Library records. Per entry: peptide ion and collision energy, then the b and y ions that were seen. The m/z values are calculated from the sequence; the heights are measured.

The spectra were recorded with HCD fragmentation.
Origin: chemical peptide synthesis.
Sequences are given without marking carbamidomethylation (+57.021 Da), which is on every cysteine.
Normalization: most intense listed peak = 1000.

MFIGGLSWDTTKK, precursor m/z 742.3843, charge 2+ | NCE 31
MZ 147.113 INT 198 y1
MZ 275.208 INT 49 y2
MZ 279.116 INT 1000 b2
MZ 376.255 INT 50 y3
MZ 389.708 INT 9 y6(2+)
MZ 392.200 INT 125 b3
MZ 433.224 INT 78 y7(2+)
MZ 449.222 INT 25 b4
MZ 477.303 INT 163 y4
MZ 506.243 INT 54 b5
MZ 518.277 INT 63 y9(2+)
MZ 546.788 INT 121 y10(2+)
MZ 592.330 INT 151 y5
MZ 603.330 INT 226 y11(2+)
MZ 619.327 INT 43 b6
MZ 676.864 INT 75 y12(2+)
MZ 706.359 INT 7 b7
MZ 778.409 INT 118 y6
MZ 865.441 INT 258 y7
MZ 892.439 INT 17 b8
MZ 978.525 INT 85 y8
MZ 1007.466 INT 16 b9
MZ 1035.547 INT 167 y9
MZ 1092.568 INT 832 y10
MZ 1205.652 INT 374 y11
MZ 1209.561 INT 17 b11
MZ 1337.656 INT 10 b12
MZ 1352.721 INT 43 y12

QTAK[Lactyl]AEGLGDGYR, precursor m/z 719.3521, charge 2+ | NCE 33
MZ 175.119 INT 205 y1
MZ 230.114 INT 163 b2
MZ 301.151 INT 193 b3
MZ 338.182 INT 23 y2
MZ 395.204 INT 546 y3
MZ 501.267 INT 41 b4
MZ 510.231 INT 32 y4
MZ 567.252 INT 268 y5
MZ 569.280 INT 26 y10(2+)
MZ 680.336 INT 91 y6
MZ 701.346 INT 141 b6
MZ 737.358 INT 608 y7
MZ 866.400 INT 598 y8
MZ 937.437 INT 1000 y9
MZ 1137.553 INT 328 y10
MZ 1208.591 INT 415 y11
MZ 1309.638 INT 57 y12

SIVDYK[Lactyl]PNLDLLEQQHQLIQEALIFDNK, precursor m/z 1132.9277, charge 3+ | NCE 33
MZ 147.113 INT 80 y1
MZ 201.123 INT 1000 b2
MZ 261.156 INT 553 y2
MZ 300.192 INT 168 b3
MZ 376.183 INT 318 y3
MZ 415.219 INT 431 b4
MZ 523.251 INT 899 y4
MZ 578.282 INT 227 b5
MZ 636.335 INT 407 y5
MZ 749.419 INT 231 y6
MZ 778.398 INT 94 b6
MZ 784.925 INT 22 y13(2+)
MZ 820.456 INT 232 y7
MZ 912.984 INT 15 y15(2+)
MZ 949.499 INT 149 y8
MZ 977.505 INT 54 y16(2+)
MZ 983.499 INT 24 b16(2+)
MZ 989.494 INT 14 b8
MZ 1034.047 INT 50 y17(2+)
MZ 1077.557 INT 248 y9
MZ 1090.589 INT 79 y18(2+)
MZ 1102.578 INT 11 b9
MZ 1148.103 INT 65 y19(2+)
MZ 1160.613 INT 38 b19(2+)
MZ 1190.642 INT 189 y10
MZ 1204.645 INT 46 y20(2+)
MZ 1261.666 INT 44 y21(2+)
MZ 1303.726 INT 154 y11
MZ 1310.193 INT 732 y22(2+)
MZ 1410.250 INT 81 y23(2+)
MZ 1431.784 INT 190 y12
MZ 1491.782 INT 30 y24(2+)
MZ 1549.296 INT 21 y25(2+)
MZ 1568.814 INT 142 b26(2+)
MZ 1568.843 INT 142 y13
MZ 1696.902 INT 46 y14
MZ 1824.960 INT 42 y15
MZ 1954.003 INT 56 y16

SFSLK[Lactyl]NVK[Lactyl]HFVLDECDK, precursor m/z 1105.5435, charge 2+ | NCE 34
MZ 147.113 INT 48 y1
MZ 235.108 INT 98 b2
MZ 262.140 INT 58 y2
MZ 322.140 INT 130 b3
MZ 435.224 INT 28 b4
MZ 635.340 INT 21 b5
MZ 749.383 INT 25 b6
MZ 830.441 INT 20 b13(2+)
MZ 848.451 INT 41 b7
MZ 1048.567 INT 16 b8
MZ 1162.520 INT 1000 y9
MZ 1185.626 INT 47 b9
MZ 1332.695 INT 57 b10
MZ 1431.763 INT 53 b11
MZ 1544.847 INT 18 b12
MZ 1659.874 INT 29 b13